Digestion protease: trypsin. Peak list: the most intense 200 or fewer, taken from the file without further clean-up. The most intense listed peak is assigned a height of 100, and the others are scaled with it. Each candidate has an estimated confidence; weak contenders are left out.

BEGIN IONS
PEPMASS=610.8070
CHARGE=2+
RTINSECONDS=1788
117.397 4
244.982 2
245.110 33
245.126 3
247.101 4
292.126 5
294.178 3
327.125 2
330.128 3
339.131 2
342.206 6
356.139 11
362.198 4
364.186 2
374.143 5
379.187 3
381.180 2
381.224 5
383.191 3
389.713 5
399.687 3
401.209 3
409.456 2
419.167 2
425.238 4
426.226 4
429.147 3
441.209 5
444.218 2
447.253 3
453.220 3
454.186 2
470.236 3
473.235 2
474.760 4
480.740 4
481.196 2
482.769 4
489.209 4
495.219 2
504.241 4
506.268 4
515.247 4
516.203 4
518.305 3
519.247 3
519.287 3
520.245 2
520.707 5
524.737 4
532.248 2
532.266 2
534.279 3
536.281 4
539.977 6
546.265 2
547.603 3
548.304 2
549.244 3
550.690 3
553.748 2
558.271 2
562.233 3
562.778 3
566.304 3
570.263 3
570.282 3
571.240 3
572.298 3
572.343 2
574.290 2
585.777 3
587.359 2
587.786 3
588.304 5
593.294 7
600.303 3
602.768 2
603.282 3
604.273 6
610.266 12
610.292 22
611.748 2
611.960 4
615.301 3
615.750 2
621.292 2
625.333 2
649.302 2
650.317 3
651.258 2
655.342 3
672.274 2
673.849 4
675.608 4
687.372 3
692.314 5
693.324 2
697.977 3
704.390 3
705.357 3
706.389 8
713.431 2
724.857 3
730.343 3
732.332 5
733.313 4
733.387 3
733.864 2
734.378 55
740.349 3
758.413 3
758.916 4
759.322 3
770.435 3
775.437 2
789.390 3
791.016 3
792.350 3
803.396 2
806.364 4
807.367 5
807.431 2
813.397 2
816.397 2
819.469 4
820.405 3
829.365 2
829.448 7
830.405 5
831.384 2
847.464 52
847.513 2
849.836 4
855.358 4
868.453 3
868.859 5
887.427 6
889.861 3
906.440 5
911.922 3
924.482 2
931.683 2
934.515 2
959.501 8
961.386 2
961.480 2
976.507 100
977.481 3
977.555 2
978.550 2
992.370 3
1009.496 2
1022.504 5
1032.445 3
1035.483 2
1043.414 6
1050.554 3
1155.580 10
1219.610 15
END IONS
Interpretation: unidentified